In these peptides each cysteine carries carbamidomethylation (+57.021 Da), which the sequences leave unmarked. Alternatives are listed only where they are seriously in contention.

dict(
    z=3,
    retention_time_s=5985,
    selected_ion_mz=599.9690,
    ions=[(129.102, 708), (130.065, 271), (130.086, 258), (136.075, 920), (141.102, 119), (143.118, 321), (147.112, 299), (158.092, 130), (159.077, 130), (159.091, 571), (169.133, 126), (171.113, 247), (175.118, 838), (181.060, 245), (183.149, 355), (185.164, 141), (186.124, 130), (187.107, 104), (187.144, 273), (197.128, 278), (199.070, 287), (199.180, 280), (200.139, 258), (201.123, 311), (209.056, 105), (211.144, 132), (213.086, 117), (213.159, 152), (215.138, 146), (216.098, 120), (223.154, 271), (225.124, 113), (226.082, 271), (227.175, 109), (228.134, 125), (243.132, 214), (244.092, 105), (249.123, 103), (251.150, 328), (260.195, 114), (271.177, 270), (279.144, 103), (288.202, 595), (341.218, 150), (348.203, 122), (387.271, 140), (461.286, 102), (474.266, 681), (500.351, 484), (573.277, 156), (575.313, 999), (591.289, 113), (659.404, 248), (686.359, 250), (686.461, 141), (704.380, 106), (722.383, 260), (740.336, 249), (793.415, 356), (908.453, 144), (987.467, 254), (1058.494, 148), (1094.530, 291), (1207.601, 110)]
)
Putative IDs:
1. ENPIHIWDAFTGELR [99%]
Modified residues: none
Theoretical neutral mass: 1796.8846 Da
Precursor mass error: +0.3 ppm
Intensity explained: 53%
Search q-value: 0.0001
Protein's organism: Homo sapiens
Precursor neutral mass: 1796.885 Da
Residues whose order the peaks leave open: E1-N2, P3-H5, G12-E13
Annotation: 158.092 is y1-NH3+; 159.077 is int. TG; 159.091 is Imm-W; 175.118 is y1+; 183.149 is int. PI-CO; 211.144 is int. PI; 215.138 is int. EL-CO; 216.098 is a2+; 223.154 is int. IH-CO; 225.124 is int. EL-H2O; 226.082 is b2-H2O+; 243.132 is int. EL; 244.092 is b2+; 249.123 is int. FT; 251.150 is int. IH; 271.177 is y2-NH3+; 288.202 is y2+; 348.203 is int. PIH; 461.286 is int. PIHI; 474.266 is y4+; 573.277 is b5-H2O+; 575.313 is y5+; 591.289 is b5+; 686.359 is b6-H2O+; 704.380 is b6+; 722.383 is y6+; 793.415 is y7+; 908.453 is y8+; 987.467 is b8-H2O+; 1058.494 is b9-H2O+; 1094.530 is y9+; 1207.601 is y10+

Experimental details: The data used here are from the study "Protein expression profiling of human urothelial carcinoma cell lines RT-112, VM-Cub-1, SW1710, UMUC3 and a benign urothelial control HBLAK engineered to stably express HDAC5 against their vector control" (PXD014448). Taxonomy: Homo sapiens. Protein digestion was performed with trypsin. Recorded with HCD fragmentation (instrument: Q Exactive).